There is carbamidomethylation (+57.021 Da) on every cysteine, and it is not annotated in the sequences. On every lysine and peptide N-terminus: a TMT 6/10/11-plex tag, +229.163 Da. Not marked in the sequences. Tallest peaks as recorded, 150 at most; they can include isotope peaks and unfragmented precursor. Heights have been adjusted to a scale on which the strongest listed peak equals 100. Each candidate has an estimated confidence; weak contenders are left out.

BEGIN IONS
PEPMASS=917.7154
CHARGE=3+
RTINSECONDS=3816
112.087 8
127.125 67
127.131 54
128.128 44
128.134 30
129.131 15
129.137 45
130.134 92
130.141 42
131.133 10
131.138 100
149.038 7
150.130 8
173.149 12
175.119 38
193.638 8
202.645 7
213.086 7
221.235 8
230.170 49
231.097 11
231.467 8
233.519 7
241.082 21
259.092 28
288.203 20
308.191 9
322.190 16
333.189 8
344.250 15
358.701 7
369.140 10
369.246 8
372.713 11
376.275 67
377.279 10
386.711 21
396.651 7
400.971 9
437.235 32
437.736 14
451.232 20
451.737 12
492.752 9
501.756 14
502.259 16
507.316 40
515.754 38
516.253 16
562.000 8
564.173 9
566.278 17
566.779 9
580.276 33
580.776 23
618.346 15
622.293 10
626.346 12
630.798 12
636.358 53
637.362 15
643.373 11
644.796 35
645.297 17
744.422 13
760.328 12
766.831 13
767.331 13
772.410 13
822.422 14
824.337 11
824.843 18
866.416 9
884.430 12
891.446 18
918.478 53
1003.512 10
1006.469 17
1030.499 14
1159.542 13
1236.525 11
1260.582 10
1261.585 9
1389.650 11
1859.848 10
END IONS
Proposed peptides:
* RGAEEEEEEEDDDS(ph)GEEMK [0.99]
Matched intensity: 72%
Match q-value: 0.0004
Species: Homo sapiens
Labelled peaks: 376.275: y(1)+ +K; 507.316: y(2)+ +M; 636.358: y(3)+ +E; 822.422: y(5)+ +GE; 193.638: b(1)++ +R; 643.373: b(4)+ +GAE; 322.190: b(4)++; 772.410: b(5)+ +E; 386.711: b(5)++; 451.232: b(6)++ +E; 1030.499: b(7)+ +E; 515.754: b(7)++; 1159.542: b(8)+ +E; 580.276: b(8)++; 644.796: b(9)++ +E; 766.831: b(11)++ +ED; 824.337: b(12)++ +D; 618.346: y(3)-H2O+; 891.446: y(6)-H3PO4+; 1006.469: y(7)-H3PO4+; 1236.525: y(9)-H3PO4+; 626.346: b(4)-NH3+; 884.430: b(6)-NH3+; 744.422: a(5)+; 231.097: internal-EE-CO; 241.082: internal-EE-H2O; 259.092: internal-EE; 112.087: imm. R-NH3; 230.170: tag ion; 127.125: reporter; 127.131: reporter; 128.128: reporter; 128.134: reporter; 129.131: reporter; 129.137: reporter; 130.134: reporter; 130.141: reporter; 131.133: reporter; 131.138: reporter; 377.279: y(1)+ isotope; 451.737: b(6)++ isotope; 516.253: b(7)++ isotope; 580.776: b(8)++ isotope; 637.362: y(3)+ isotope; 645.297: b(9)++ isotope; 767.331: b(11)++ isotope; 824.843: b(12)++ isotope

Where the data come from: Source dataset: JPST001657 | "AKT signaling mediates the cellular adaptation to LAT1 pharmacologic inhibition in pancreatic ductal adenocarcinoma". Sample species: Homo sapiens. Conditions of this sample: strain: MIA PaCa-2; material: cells. enzyme=trypsin. Instrument = Q Exactive.